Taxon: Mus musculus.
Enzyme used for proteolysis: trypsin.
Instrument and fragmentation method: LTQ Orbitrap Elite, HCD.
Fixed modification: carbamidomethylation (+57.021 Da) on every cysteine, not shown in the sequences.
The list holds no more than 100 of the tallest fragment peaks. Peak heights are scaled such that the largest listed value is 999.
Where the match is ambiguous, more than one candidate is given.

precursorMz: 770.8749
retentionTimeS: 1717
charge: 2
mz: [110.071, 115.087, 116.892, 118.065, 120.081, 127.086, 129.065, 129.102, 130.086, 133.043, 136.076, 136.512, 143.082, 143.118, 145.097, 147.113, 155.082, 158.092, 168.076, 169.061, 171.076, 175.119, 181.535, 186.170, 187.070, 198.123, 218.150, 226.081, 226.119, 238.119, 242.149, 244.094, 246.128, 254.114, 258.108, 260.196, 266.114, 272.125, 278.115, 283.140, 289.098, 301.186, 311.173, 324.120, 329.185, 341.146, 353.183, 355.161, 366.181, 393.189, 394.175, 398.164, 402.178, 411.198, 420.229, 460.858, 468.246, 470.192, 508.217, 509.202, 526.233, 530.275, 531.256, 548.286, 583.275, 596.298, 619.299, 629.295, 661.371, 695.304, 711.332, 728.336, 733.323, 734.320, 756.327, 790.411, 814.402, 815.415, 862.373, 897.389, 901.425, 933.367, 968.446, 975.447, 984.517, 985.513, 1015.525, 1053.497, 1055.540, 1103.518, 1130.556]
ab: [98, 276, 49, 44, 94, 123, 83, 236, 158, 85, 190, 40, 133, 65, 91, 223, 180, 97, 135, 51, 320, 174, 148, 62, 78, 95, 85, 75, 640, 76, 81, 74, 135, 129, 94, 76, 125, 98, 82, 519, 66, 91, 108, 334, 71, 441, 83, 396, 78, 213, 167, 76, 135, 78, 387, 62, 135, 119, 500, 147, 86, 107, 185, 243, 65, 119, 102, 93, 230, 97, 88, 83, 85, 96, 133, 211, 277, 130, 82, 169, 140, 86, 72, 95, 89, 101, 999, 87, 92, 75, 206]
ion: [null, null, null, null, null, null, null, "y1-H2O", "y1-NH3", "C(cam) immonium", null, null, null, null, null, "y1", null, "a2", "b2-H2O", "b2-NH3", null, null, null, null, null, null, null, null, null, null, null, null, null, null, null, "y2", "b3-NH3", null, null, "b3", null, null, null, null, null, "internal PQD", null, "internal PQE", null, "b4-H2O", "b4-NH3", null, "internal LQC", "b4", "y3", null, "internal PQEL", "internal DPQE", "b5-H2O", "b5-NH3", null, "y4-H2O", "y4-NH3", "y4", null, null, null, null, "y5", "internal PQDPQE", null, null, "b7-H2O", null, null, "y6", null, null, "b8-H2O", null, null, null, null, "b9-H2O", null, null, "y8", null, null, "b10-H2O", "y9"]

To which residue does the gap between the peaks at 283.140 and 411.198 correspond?
Gap of 128.058 observed, consistent with residue mass 128.059 for glutamine (Q).

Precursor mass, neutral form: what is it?
A neutral mass of 1539.735 Da follows from (m/z − 1.00728) × 2.

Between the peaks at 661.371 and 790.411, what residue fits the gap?
With a residue mass of 129.043, glutamate (E) matches the gap of 129.040.

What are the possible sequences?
{"QGPQDPQELQCIK": "secure, 99%"}

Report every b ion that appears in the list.
b3 and b4.

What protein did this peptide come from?
Retinoic acid receptor responder protein 2 (Rarres2, Q9DD06), residues 124 to 136.

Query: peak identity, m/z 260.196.
It is y2 at m/z 260.196: the last 2 residues (IK), charge 1+.

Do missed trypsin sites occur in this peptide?
No, none.